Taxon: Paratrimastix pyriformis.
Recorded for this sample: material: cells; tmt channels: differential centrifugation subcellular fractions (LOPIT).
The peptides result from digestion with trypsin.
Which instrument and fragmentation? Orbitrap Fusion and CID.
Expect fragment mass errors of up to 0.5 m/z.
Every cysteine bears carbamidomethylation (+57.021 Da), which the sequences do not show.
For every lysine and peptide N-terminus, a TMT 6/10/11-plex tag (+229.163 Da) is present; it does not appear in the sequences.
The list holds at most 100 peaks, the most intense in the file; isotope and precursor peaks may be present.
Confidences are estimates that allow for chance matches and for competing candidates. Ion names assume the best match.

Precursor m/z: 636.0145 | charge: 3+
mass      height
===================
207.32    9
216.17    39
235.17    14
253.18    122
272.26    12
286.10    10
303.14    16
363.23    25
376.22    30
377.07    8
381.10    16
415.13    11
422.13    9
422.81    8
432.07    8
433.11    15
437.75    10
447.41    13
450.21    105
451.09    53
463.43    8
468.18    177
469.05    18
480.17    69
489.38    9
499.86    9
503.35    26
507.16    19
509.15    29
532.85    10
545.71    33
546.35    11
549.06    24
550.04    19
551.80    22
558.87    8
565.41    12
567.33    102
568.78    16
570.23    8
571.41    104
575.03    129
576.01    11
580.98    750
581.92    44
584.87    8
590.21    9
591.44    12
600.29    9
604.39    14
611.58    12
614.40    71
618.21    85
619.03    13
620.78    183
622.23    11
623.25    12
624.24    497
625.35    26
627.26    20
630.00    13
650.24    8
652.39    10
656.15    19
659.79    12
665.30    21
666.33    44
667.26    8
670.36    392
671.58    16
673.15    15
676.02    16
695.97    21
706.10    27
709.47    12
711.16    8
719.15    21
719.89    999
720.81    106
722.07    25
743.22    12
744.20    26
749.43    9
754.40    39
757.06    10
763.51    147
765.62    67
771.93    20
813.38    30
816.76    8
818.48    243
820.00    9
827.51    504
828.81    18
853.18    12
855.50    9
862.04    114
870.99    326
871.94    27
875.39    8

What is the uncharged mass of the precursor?
M = (m/z − 1.00728) × 3 = 1905.022 Da.

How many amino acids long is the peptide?
The peptide is 15 residues long.

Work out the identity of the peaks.
ion	m/z
y2 +SF	253.18
y4 +SQ	468.18
y5 +V	567.33
y6 +V	666.33
y7 +V	765.62
b8++	571.41
b9++ +V	620.78
b10++ +V	670.36
b11++ +V	719.89
b12++ +S	763.51
b13++ +Q	827.51
b14++ +S	870.99
y3-H2O	363.23
y4-H2O	450.21
b13-H2O++	818.48
b14-H2O++	862.04
y4 13C	469.05
y6 13C	667.26

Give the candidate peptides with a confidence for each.
LFTDHGLQVVVSQSF (99%)

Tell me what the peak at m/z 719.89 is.
The ion b11++ gives the peak at m/z 719.89; it corresponds to the first 11 residues (LFTDHGLQVVV), charge 2+.

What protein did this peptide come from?
Aspartate aminotransferase (PAPYR_930, A0ABQ8UXL7), residues 243 to 257.

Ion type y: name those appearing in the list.
y2, y4, y5, y6 and y7.